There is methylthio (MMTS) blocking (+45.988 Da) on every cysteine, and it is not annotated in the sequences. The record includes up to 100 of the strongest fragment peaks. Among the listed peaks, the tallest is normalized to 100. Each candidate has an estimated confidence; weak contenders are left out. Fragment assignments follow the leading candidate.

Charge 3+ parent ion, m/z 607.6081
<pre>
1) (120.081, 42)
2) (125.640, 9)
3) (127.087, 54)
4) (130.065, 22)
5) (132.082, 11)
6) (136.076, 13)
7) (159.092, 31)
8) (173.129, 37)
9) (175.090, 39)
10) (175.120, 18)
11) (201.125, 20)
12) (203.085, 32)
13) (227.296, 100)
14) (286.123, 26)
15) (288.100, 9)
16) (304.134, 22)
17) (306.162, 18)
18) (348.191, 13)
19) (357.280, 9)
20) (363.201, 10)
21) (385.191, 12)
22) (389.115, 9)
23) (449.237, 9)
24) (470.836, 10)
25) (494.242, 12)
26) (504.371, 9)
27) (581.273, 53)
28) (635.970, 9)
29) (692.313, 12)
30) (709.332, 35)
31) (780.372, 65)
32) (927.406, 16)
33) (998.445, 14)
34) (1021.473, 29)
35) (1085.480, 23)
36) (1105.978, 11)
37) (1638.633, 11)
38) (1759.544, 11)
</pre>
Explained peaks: y_1+ +R = 175.120 | y_3+ +TS = 363.201 | y_4+ +M = 494.242 | y_5+ +S = 581.273 | y_6+ +Q = 709.332 | y_7+ +A = 780.372 | y_8+ +M[Oxidation] = 927.406 | y_9+ +A = 998.445 | y_10+ +S = 1085.480 | b_2+ +AM = 203.085 | b_3+ +T = 304.134 | y_6-NH3+ = 692.313 | y_10-CH4SO+ = 1021.473 | b_3-H2O+ = 286.123 | b_4-H2O+ = 385.191 | a_2+ = 175.090 | TV-CO internal = 173.129 | TV internal = 201.125 | TVF internal = 348.191 | F immonium = 120.081 | W immonium = 159.092
Interpretation: AMTVFWSAM[Oxidation]AQSMTSR
Estimated confidence: 99%
Modified residues: oxidation on M9
Molecular formula: C77H121N21O24S3
Monoisotopic mass: 1819.8055 Da
Matched intensity: 63%
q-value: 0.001
Order taken from the database: A1-M2, V4-W6, T14-S15

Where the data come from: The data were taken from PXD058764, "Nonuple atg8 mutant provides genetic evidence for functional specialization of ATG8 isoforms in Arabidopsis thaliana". The sample originates from Arabidopsis thaliana. The sample: strain: Col-0; material: seedlings, 7-day-old; extract: streptavidin pull-down of biotinylated proteins, on-bead trypsin digest. The digestion used trypsin. For these measurements the instrument was Orbitrap Exploris 480 and fragmentation was done by HCD.